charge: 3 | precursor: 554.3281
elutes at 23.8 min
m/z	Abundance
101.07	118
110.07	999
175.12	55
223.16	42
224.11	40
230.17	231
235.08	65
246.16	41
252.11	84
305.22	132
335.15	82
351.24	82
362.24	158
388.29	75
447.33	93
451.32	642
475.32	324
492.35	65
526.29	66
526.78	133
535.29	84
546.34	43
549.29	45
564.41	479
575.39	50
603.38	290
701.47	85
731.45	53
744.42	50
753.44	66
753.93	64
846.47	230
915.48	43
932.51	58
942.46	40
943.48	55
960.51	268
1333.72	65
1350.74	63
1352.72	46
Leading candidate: [TMTpro]-GLQQDNHLK[TMTpro] (firm)
PTMs: a TMTpro tag on the N-terminus and a TMTpro tag on K9; Molecular formula: C60[13C]14H123N17[15N]4O21; Bonds covered: 8 of 8; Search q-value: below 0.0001; Protein's organism: Mus musculus; Precursor neutral mass: 1659.962 Da
Peaks accounted for: 451.32 = y1, 564.41 = y2, 701.47 = y3, 351.24 = y3²⁺, 362.24 = b1, 475.32 = b2, 603.38 = b3, 731.45 = b4, 846.47 = b5, 960.51 = b6, 549.29 = b7²⁺, 943.48 = b6-NH3, 447.33 = a2, 575.39 = a3, 224.11 = int NH-CO, 252.11 = int NH, 101.07 = Q immonium, 110.07 = H immonium, 305.22 = cleaved tag

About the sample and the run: Sample: Mus musculus. Sample details: material: medial prefrontal cortex. The proteins were cleaved with trypsin. The instrument used was Orbitrap Fusion Lumos.